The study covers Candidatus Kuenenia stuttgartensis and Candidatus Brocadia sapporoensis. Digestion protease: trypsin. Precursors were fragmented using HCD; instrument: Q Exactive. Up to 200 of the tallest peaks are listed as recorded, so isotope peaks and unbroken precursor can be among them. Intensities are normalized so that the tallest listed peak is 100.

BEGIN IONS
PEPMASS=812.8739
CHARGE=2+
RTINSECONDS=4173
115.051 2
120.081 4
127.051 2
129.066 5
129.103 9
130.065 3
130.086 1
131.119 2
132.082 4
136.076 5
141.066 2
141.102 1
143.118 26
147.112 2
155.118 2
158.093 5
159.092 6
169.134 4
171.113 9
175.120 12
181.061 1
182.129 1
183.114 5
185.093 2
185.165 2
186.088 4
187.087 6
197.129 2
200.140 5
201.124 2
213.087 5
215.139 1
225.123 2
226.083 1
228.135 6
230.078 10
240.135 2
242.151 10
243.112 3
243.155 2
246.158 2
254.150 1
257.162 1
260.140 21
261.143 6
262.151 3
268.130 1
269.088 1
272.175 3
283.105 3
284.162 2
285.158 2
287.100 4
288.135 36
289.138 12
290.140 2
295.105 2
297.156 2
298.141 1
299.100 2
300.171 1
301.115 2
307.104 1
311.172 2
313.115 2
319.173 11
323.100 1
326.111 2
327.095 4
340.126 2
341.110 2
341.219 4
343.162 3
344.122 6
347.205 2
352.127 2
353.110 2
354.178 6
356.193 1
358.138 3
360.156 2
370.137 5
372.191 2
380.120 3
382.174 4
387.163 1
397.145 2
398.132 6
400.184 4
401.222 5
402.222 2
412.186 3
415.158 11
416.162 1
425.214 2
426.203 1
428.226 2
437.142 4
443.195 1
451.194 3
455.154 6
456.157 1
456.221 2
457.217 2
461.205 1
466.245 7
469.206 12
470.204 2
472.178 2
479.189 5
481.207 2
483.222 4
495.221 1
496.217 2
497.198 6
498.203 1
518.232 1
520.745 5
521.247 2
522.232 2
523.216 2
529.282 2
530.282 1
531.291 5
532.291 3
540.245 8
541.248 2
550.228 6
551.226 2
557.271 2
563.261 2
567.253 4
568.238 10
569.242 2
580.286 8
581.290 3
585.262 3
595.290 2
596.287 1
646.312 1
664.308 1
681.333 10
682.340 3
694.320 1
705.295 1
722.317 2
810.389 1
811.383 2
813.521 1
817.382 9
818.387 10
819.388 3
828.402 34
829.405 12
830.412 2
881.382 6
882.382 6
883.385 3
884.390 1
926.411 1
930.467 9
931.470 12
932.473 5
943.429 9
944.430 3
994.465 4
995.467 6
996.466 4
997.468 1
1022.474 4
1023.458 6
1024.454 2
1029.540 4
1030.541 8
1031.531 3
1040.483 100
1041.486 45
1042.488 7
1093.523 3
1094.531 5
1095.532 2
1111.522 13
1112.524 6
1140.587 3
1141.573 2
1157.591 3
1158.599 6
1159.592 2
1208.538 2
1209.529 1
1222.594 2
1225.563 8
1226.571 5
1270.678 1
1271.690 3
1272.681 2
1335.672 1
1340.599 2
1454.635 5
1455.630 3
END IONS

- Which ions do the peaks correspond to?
  115.05 is int. GG, 120.08 is immonium F, 143.12 is a2, 158.09 is y1-NH3, 171.11 is b2, 175.12 is y1, 185.09 is int. PD-CO, 186.09 is int. NA, 200.14 is a3, 213.09 is int. PD, 228.14 is b3, 230.08 is int. DN, 257.16 is a4, 262.15 is y2, 285.16 is b4, 287.10 is int. GDN, 301.12 is int. DNA, 319.17 is y3, 343.16 is int. IGGD, 344.12 is int. GGDN, 358.14 is int. GDNA, 360.16 is int. PDF, 372.19 is a5, 382.17 is b5-H2O, 400.18 is b5, 461.21 is int. PDFT, 466.25 is y4, 496.22 is b6-H2O, 497.20 is b6-NH3, 498.20 is b6-NH3 M+1, 520.75 is y9^2, 521.25 is y9^2 M+1, 557.27 is a7, 563.26 is y5-NH3, 567.25 is b7-H2O, 568.24 is b7-NH3, 569.24 is b7-NH3 M+1, 580.29 is y5, 581.29 is y5 M+1, 585.26 is b7, 664.31 is b8-H2O, 681.33 is y6, 682.34 is y6 M+1, 722.32 is int. PDFTNF, 810.39 is y7-H2O, 828.40 is y7, 829.41 is y7 M+1, 830.41 is y7 M+2, 926.41 is b10-H2O, 943.43 is y8, 944.43 is y8 M+1, 1022.47 is y9-H2O, 1023.46 is y9-NH3, 1024.45 is y9-NH3 M+1, 1040.48 is y9, 1041.49 is y9 M+1, 1042.49 is y9 M+2, 1111.52 is y10, 1112.52 is y10 M+1, 1208.54 is y11-NH3, 1225.56 is y11, 1226.57 is y11 M+1, 1340.60 is y12, 1454.64 is y14, 1455.63 is y14 M+1

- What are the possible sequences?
  GIGGDNAPDFTNFGSR (prob. 0.99)
Probable second peptide in the scan: TWIQVIGNDM[+15.9949]TTAR, charge 2, m/z 811.41; its peaks: 246.16 is y2, 288.14 is b2, 347.21 is y3, 401.22 is b3, 529.28 is b4, 595.29 is y5, 881.38 is y8, 994.47 is y9